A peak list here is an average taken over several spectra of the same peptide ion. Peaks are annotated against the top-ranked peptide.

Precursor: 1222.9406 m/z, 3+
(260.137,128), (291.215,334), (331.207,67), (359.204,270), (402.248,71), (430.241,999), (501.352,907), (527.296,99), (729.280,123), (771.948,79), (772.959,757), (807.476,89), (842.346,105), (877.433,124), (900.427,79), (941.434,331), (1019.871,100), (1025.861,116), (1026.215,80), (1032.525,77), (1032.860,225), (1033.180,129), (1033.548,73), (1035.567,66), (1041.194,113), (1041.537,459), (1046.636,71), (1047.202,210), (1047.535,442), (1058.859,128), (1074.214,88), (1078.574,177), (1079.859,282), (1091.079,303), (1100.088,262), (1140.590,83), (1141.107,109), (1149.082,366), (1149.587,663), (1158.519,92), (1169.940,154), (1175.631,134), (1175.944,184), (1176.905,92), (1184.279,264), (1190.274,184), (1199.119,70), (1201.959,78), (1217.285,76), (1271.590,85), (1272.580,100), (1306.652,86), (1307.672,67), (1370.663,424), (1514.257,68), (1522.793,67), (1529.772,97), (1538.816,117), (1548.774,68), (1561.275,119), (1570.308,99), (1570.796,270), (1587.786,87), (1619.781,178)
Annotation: {"260.137": "b1", "291.215": "y1", "331.207": "a2", "359.204": "b2", "402.248": "a3", "430.241": "b3", "501.352": "y3", "527.296": "b4", "729.280": "internal-PPM[Oxidation]EEE", "772.959": "y11++", "807.476": "y12-H3PO4++", "900.427": "b7", "1046.636": "y8", "1079.859": "y26+++", "1100.088": "y18-H3PO4++", "1149.082": "y18++", "1149.587": "y18++ iso1", "1158.519": "b9", "1190.274": "precursor-H3PO4+++", "1271.590": "b10", "1272.580": "b10 iso1", "1306.652": "b11-CH4SO", "1307.672": "b11-CH4SO iso1", "1370.663": "b11", "1570.308": "y26-H3PO4++", "1570.796": "y26-H3PO4++ iso1"}
Candidate peptides:
1. [iTRAQ4plex]-DVAPPM[Oxidation]EEEIVPGNDTTS[Phospho]PK[iTRAQ4plex]ETETTLPIK[iTRAQ4plex] (prob. 0.95)
Modifications: an iTRAQ 4-plex tag on the N-terminus, oxidation on M6, phosphorylation on S18, an iTRAQ 4-plex tag on K20 and an iTRAQ 4-plex tag on K29; Formula: C147[13C]9H257N35[15N]3O58PS; Backbone bonds with an ion: 12 of 28

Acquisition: Sample from Mus musculus. Fragmentation = HCD.